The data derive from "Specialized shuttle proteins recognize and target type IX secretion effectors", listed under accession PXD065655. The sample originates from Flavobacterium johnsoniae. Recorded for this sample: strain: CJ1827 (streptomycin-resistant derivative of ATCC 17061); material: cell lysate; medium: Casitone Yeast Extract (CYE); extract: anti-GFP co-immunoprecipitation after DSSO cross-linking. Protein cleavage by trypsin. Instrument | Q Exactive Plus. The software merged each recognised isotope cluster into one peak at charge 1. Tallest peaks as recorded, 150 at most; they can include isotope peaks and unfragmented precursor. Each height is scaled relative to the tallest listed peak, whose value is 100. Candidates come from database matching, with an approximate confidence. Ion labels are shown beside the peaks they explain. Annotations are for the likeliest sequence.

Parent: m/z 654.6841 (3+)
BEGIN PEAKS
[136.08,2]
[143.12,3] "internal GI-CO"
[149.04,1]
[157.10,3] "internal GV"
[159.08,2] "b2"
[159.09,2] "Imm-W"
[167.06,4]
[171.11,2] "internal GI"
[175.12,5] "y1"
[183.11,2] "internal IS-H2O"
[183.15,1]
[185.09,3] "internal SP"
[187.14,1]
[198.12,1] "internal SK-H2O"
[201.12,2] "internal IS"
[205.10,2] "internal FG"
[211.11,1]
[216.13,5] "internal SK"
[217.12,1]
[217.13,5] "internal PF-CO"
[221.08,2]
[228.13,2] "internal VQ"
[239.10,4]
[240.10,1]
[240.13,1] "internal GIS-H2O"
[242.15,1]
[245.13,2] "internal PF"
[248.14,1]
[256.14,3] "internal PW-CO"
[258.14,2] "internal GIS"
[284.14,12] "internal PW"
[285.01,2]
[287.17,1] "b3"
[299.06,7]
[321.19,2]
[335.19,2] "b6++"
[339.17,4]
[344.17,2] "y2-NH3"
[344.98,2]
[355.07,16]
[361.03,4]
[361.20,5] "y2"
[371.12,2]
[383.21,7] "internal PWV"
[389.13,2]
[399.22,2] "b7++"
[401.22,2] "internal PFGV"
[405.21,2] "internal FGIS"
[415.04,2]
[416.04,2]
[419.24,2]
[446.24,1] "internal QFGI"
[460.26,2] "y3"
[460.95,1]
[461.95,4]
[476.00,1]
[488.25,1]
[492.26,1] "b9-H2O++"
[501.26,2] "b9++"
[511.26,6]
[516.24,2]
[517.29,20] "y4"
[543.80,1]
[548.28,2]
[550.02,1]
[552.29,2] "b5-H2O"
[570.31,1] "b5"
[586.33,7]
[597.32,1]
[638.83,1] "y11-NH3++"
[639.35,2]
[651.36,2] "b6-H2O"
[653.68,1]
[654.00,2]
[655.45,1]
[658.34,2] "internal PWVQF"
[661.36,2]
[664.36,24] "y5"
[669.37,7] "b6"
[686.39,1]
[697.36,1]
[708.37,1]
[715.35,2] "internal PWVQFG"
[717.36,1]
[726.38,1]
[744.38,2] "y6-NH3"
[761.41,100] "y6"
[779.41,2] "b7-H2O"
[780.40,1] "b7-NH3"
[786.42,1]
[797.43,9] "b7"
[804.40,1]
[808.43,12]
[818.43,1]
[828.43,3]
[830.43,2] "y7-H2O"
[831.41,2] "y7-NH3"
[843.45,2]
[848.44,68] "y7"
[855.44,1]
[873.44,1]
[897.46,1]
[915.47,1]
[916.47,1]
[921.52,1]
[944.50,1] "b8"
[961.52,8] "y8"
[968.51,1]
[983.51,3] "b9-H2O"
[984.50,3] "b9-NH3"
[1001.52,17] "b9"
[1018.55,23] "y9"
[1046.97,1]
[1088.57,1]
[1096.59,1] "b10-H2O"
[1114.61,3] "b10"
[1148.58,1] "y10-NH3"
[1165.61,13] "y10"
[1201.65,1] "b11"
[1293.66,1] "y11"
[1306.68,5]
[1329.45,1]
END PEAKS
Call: ASKPWVQFGISPFGVWR - 0.99
Calculated monoisotopic mass: 1961.0312 Da
Mass error: -0.4 ppm
Cleavages seen: 14 of 16
Measured neutral mass: 1961.030 Da